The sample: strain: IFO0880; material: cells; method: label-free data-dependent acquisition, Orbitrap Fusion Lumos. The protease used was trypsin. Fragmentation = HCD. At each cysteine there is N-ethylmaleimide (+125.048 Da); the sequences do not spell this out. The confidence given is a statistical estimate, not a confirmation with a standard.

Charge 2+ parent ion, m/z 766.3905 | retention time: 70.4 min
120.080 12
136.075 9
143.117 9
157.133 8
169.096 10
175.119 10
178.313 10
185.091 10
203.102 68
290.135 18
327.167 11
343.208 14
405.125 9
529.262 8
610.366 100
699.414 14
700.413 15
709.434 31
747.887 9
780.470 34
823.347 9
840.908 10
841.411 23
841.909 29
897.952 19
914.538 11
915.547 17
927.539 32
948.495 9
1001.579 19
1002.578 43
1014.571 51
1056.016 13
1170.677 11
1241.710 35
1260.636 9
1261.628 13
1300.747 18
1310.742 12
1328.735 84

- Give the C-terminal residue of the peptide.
  Arginine, symbol R.

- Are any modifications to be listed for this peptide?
  Negative.

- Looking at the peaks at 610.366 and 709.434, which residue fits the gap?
  That is a gap of 99.068, so it matches valine (V) (residue mass 99.068).

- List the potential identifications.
  DSSDLSFAVPAVPAR (0.99)

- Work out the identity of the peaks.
  120.080 (immonium F); 175.119 (y1); 343.208 (y3); 405.125 (b4); 610.366 (y6); 709.434 (y7); 780.470 (y8); 823.347 (b8); 927.539 (y9); 1014.571 (y10)

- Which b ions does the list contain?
  b4 and b8.

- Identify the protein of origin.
  BY PROTMAP: gi|472583262|gb|EMS20905.1| deoxyribonuclease V [Rhodosporidium toruloides NP11] gi|647401821|emb|CDR48176.1| RHTO0S16e02872g1_1 [Rhodosporidium toruloides] (FGENESH: predicted gene_2.212, A0A0K3C967, Rhodotorula toruloides), residues 27 to 41.

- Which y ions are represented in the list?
  y1, y3, y6, y7, y8, y9 and y10.